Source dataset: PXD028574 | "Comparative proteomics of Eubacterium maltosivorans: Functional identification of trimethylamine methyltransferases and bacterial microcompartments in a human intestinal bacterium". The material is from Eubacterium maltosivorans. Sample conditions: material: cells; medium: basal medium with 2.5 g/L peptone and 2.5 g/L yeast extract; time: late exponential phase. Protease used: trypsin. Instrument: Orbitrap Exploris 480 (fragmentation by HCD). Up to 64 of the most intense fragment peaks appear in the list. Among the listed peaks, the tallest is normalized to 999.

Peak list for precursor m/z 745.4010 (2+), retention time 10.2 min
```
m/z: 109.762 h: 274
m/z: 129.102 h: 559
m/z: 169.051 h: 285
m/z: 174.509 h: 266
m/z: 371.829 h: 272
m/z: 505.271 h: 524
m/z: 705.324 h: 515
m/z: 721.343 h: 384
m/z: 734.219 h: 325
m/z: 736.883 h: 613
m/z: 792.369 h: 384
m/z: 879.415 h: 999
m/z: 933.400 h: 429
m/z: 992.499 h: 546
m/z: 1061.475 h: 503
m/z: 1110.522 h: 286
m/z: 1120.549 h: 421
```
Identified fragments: 879.415 y8 | 736.883 precursor-NH3(2+) | 992.499 y9 | 505.271 y4 | 1120.549 y10 | 721.343 y6 | 792.369 y7
ID: KAGIQLSATDTQTR, 90%
Intensity explained: 51%
Bond coverage: 6 of 13
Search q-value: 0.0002
Source protein: Gamma-glutamyl phosphate reductase (proA, A0A4P9CDB7)
Protein's organism: Eubacterium maltosivorans
Residues whose order the peaks leave open: K1-I4, T9-D10, T11-R14